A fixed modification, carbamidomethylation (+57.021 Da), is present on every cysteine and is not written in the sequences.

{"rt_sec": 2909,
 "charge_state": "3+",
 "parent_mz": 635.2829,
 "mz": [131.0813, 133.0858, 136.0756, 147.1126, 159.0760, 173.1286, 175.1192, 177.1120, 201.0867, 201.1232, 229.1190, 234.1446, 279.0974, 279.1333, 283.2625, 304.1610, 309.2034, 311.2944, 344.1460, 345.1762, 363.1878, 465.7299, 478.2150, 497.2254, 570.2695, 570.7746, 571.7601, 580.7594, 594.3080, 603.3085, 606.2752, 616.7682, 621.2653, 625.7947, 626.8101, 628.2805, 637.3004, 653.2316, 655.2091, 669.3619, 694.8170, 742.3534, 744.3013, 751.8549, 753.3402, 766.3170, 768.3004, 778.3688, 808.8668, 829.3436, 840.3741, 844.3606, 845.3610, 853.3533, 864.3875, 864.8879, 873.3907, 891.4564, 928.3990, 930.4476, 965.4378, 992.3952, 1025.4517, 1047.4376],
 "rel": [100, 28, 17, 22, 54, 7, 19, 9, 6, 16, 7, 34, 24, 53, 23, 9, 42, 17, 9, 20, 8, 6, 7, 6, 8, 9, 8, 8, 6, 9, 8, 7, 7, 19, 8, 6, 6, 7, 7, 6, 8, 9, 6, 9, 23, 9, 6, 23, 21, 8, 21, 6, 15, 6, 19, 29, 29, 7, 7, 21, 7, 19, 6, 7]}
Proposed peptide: SAEDLDLLNASFQDESK with a sodium ion in place of a proton (+21.982 Da) (unlocalised), probability 90%
Protein match: Synaptojanin-1 (Synj1, Q8CHC4); Organism: Mus musculus; Observed mass: 1902.827 Da
Fragment assignments: 131.0813 a2+, 147.1126 y1+, 159.0760 b2+, 201.0867 internal AE, 201.1232 internal DL-CO, 229.1190 internal DL, 234.1446 y2+, 345.1762 y3-H2O+, 363.1878 y3+, 478.2150 y4+, 606.2752 y5+, 653.2316 b6+, 694.8170 y12++, 742.3534 y13-H2O++, 753.3402 y6+, 766.3170 b7+, 808.8668 y14++, 840.3741 y7+, 864.3875 y15-H2O++, 864.8879 y15-NH3++, 873.3907 y15++, 1025.4517 y9+

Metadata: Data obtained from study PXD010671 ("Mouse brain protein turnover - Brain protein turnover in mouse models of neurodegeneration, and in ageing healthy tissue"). Origin (species): Mus musculus. Recorded for this sample: medium: heavy lysine (13C6-lysine) diet. Cleavage enzyme: trypsin. Data were collected with HCD fragmentation on Q Exactive.